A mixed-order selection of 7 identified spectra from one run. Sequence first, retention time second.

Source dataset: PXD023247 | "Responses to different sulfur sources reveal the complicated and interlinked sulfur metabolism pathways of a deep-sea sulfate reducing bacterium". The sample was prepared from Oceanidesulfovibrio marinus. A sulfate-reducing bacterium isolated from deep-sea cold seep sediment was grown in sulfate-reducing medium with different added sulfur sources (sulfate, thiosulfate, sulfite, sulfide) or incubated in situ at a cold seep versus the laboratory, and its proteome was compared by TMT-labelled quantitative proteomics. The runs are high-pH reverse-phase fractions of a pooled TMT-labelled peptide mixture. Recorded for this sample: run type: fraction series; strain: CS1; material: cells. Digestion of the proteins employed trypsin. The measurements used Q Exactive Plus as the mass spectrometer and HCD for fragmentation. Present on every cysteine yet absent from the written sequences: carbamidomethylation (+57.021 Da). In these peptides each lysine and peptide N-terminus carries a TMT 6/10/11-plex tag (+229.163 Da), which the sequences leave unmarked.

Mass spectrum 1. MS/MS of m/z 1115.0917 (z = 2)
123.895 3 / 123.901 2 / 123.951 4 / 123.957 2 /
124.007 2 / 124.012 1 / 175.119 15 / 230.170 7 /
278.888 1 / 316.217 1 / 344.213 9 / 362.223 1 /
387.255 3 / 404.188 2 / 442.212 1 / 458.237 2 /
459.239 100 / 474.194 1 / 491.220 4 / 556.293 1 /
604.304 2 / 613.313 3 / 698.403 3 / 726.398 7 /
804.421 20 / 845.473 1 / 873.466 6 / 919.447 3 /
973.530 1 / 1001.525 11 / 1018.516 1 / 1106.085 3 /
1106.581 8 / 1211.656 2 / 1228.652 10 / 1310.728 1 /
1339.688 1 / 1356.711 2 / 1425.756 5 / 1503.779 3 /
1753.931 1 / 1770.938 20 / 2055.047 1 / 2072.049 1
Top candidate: NDPGLFQPLVDSLLSGGDR, almost certain
Peak labels: {"y1+": 175.12, "y4+": 404.19, "y5+": 491.22, "y6+": 604.30, "y8+": 804.42, "y9+": 919.45, "y10+": 1018.52, "y12+": 1228.65, "y13+": 1356.71, "y14+": 1503.78, "y17+": 1770.94, "b1+": 344.21, "b2+": 459.24, "b3+": 556.29, "b4+": 613.31, "b5+": 726.40, "b6+": 873.47, "b7+": 1001.53, "b9+": 1211.66, "b10+": 1310.73, "b11+": 1425.76, "b18+": 2055.05, "y5-NH3+": 474.19, "y13-NH3+": 1339.69, "b2-NH3+": 442.21, "a1+": 316.22, "a5+": 698.40, "a6+": 845.47, "a7+": 973.53, "prec-H2O++": 1106.09, "prec-NH3++": 1106.58, "cleaved tag": 230.17}
tR = 57.1 min

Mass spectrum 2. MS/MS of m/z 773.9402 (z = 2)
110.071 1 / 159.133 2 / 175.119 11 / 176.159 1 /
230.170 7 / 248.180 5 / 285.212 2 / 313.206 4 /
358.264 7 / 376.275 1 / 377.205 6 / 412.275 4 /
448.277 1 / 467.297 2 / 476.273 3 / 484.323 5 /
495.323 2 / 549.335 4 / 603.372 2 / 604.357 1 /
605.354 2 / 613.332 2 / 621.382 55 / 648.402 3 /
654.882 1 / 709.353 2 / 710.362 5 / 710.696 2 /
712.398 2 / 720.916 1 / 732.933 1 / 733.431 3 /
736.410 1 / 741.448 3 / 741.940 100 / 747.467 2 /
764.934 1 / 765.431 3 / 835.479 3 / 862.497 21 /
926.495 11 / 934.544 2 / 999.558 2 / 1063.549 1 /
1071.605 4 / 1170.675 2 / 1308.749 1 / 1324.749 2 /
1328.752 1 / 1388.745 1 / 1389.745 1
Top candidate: M(+15.99)VHVVDHPLVR, almost certain
Peak labels: {"y1+": 175.12, "y4+": 484.32, "y5+": 621.38, "y6+": 736.41, "y7+": 835.48, "y8+": 934.54, "y9+": 1071.61, "y10+": 1170.68, "b1+": 377.21, "b2+": 476.27, "b3+": 613.33, "b4+": 712.40, "b6+": 926.50, "b7+": 1063.55, "y4-NH3+": 467.30, "y5-NH3+": 604.36, "b2-CH4SO+": 412.28, "b3-CH4SO+": 549.34, "b4-CH4SO+": 648.40, "b5-CH4SO+": 747.47, "b6-CH4SO+": 862.50, "b7-CH4SO+": 999.56, "a2+": 448.28, "prec-CH4SO++": 741.94, "prec-H2O++": 764.93, "prec-NH3++": 765.43, "H immonium": 110.07, "cleaved tag": 230.17}
tR = 18.6 min

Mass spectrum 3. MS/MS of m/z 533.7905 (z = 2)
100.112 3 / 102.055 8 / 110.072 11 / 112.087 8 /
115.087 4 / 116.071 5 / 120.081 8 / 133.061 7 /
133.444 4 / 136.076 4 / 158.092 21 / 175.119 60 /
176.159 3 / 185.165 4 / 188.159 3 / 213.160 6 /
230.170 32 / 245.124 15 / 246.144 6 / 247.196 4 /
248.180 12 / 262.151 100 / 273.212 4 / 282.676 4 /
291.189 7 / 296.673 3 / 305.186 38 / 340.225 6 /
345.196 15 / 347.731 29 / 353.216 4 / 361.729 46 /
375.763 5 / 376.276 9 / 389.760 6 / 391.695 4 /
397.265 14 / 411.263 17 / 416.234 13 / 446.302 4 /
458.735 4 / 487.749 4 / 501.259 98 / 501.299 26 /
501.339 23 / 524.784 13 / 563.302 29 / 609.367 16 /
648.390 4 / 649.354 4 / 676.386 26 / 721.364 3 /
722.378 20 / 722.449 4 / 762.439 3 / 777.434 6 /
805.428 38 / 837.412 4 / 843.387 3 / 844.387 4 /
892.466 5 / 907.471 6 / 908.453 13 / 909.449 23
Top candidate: DAFLESR, almost certain
Peak labels: {"y1+": 175.12, "y2+": 262.15, "y6+": 722.38, "b1+": 345.20, "b2+": 416.23, "b3+": 563.30, "b4+": 676.39, "b5+": 805.43, "b6+": 892.47, "y1-NH3+": 158.09, "y2-NH3+": 245.12, "a4+": 648.39, "a5+": 777.43, "prec-H2O++": 524.78, "E immonium": 102.06, "R-NH3 immonium": 112.09, "F immonium": 120.08, "cleaved tag": 230.17}
tR = 24.2 min

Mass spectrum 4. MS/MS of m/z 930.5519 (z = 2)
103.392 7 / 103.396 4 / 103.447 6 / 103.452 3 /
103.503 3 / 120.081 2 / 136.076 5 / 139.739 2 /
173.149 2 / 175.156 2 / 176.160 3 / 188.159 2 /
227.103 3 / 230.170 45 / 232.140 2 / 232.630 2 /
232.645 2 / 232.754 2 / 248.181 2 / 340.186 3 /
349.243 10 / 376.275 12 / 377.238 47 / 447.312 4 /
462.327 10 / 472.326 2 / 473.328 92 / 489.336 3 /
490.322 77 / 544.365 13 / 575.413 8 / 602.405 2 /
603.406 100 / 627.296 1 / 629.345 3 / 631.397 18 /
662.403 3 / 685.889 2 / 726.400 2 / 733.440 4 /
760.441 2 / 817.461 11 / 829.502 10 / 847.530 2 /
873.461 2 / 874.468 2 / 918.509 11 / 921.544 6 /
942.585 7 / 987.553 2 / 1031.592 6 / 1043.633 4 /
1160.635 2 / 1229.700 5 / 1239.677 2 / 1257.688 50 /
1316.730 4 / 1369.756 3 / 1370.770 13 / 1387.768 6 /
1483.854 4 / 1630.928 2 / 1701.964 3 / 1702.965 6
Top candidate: FILPELTGESAPK, almost certain
Peak labels: {"y1+": 376.28, "y2+": 473.33, "y3+": 544.37, "y4+": 631.40, "y5+": 760.44, "y6+": 817.46, "y7+": 918.51, "y8+": 1031.59, "y9+": 1160.64, "y10+": 1257.69, "y10++": 629.35, "y11+": 1370.77, "y11++": 685.89, "y12+": 1483.85, "b1+": 377.24, "b2+": 490.32, "b3+": 603.41, "b5+": 829.50, "b6+": 942.59, "b7+": 1043.63, "b9+": 1229.70, "b10+": 1316.73, "b11+": 1387.77, "y10-H2O+": 1239.68, "b11-H2O+": 1369.76, "a1+": 349.24, "a2+": 462.33, "a3+": 575.41, "prec-H2O++": 921.54, "internal-PE": 227.10, "internal-LPE": 340.19, "internal-PELTGE": 627.30, "F immonium": 120.08, "cleaved tag": 230.17}
Likely also present: NPDGLFISGYYNEGALIASQAK [z=3] - y2+ 447.31, y4+ 662.40, b5+ 726.40, y5+ 733.44, b6+ 873.46
tR = 52.9 min

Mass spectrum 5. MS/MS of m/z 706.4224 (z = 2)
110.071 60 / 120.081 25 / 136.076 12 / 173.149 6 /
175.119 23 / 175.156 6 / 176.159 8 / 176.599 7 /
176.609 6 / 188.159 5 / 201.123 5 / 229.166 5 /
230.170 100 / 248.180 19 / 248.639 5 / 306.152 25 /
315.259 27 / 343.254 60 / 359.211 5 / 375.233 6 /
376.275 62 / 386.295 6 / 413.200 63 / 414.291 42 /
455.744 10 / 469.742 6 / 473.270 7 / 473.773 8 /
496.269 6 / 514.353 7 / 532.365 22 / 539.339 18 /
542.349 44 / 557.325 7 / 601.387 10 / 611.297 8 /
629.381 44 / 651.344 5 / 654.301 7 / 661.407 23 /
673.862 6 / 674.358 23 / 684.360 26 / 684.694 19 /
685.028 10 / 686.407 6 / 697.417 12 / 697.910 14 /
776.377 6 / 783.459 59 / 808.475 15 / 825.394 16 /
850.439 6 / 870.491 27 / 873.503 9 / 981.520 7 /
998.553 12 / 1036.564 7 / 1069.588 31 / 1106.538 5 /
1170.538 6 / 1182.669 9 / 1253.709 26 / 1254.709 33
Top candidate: LAQSPFYK, almost certain
Peak labels: {"y1+": 376.28, "y2+": 539.34, "y3+": 686.41, "y4+": 783.46, "y5+": 870.49, "y6+": 998.55, "y7+": 1069.59, "b1+": 343.25, "b2+": 414.29, "b3+": 542.35, "b4+": 629.38, "b6+": 873.50, "b7+": 1036.56, "y6-NH3+": 981.52, "a1+": 315.26, "a2+": 386.30, "a3+": 514.35, "a4+": 601.39, "prec-H2O++": 697.42, "prec-NH3++": 697.91, "F immonium": 120.08, "Y immonium": 136.08, "cleaved tag": 230.17}
tR = 37.1 min

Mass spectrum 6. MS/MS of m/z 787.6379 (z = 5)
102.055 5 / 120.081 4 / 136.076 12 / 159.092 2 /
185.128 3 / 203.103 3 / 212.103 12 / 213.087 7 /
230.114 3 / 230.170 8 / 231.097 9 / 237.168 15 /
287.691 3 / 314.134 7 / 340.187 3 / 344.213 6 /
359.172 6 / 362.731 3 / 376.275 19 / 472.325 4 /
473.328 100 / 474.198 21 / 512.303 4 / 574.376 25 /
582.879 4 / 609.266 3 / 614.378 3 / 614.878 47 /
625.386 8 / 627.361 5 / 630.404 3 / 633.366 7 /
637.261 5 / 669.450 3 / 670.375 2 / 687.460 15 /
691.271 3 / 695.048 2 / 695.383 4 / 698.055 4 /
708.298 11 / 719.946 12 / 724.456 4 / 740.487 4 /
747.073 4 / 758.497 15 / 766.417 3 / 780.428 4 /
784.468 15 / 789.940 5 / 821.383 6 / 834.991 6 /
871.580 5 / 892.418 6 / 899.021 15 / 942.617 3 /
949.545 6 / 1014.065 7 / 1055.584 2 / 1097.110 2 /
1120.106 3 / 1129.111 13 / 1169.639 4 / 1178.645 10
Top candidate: NPALVM(+15.99)KPIETQTETEVPNFDYAIALTPK, almost certain
Peak labels: {"y1+": 376.28, "y2+": 473.33, "y2++": 237.17, "y3+": 574.38, "y3++": 287.69, "y4+": 687.46, "y5+": 758.50, "y6+": 871.58, "y7+": 942.62, "y12++": 789.94, "b1+": 344.21, "b3+": 512.30, "b4+": 625.39, "b5+": 724.46, "b7++": 614.88, "b9++": 719.95, "b10++": 784.47, "b11++": 834.99, "b12++": 899.02, "b13++": 949.55, "b14++": 1014.07, "b16++": 1129.11, "b17++": 1178.65, "y4-H2O+": 669.45, "y5-H2O+": 740.49, "b15-H2O++": 1055.58, "b16-H2O++": 1120.11, "b17-H2O++": 1169.64, "internal-AL": 185.13, "internal-ET-CO": 203.10, "internal-PN": 212.10, "internal-ET-H2O": 213.09, "internal-TQ": 230.11, "internal-ET": 231.10, "internal-PIE": 340.19, "internal-PNF": 359.17, "internal-PNFD": 474.20, "internal-PNFDY": 637.26, "internal-PNFDYA": 708.30, "E immonium": 102.06, "F immonium": 120.08, "Y immonium": 136.08, "cleaved tag": 230.17}
tR = 52.2 min

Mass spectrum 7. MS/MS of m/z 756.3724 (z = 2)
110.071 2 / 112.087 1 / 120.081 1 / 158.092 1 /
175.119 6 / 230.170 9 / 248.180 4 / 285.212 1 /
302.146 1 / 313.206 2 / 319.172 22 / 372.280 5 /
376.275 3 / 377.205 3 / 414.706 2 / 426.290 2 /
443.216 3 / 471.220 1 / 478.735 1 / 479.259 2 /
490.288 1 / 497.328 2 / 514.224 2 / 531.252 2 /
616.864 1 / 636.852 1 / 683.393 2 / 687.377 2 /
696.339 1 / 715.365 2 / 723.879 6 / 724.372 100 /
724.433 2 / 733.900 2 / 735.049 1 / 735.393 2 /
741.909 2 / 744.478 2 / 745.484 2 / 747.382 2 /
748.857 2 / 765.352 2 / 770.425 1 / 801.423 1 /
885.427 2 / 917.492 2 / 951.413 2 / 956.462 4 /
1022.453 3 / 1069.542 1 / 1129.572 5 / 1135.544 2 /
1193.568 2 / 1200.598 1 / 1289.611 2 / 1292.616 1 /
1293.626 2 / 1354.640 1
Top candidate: M(+15.99)IAGESFPDSGR, almost certain
Peak labels: {"y1+": 175.12, "y3+": 319.17, "y5+": 531.25, "y7+": 765.35, "y9+": 951.41, "y10+": 1022.45, "y11+": 1135.54, "b1+": 377.21, "b2+": 490.29, "b9+": 1193.57, "y1-NH3+": 158.09, "y3-NH3+": 302.15, "y5-NH3+": 514.22, "b2-CH4SO+": 426.29, "b3-CH4SO+": 497.33, "b5-CH4SO+": 683.39, "b6-CH4SO+": 770.43, "b7-CH4SO+": 917.49, "b9-CH4SO+": 1129.57, "prec-CH4SO++": 724.37, "R-NH3 immonium": 112.09, "F immonium": 120.08, "cleaved tag": 230.17}
tR = 24.2 min